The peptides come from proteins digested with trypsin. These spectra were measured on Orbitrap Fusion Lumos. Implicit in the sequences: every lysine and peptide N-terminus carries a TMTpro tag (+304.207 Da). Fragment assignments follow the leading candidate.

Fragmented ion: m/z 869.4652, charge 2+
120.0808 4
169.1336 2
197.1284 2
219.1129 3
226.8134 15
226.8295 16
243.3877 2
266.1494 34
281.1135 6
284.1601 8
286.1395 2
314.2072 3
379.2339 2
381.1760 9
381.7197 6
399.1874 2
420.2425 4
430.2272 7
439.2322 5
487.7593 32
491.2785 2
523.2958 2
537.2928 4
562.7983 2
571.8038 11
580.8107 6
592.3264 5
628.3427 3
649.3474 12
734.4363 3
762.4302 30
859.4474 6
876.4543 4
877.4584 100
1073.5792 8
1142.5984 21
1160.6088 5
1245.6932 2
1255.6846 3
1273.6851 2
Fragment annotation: b_6 at 877.4584, int. PVS-H2O at 266.1494, b_5 at 762.4302, b_9-H2O at 1142.5984, b_4 at 649.3474, int. PVS at 284.1601, b_8 at 1073.5792, y_2 at 281.1135, b_6-H2O at 859.4474, b_3 at 592.3264, b_9 at 1160.6088, imm. F at 120.0808, b_1 at 420.2425, b_10-H2O at 1255.6846, a_5 at 734.4363, int. AF at 219.1129, int. SLI at 314.2072, b_2 at 491.2785, int. GID at 286.1395, int. PV-CO at 169.1336, int. PV at 197.1284, int. DPVS at 399.1874, b_10 at 1273.6851, a_10 at 1245.6932
Shortlist:
1) DATGIDPVSLIAFD 99%
Mods: only the fixed ones
Precursor mass error: +0.1 ppm
Bonds covered: 10 of 13
Precursor neutral mass: 1736.916 Da
Specificity: one end was not made by the enzyme
Order not fixed by the main ion series: P7-V8, I11-A12, F13-D14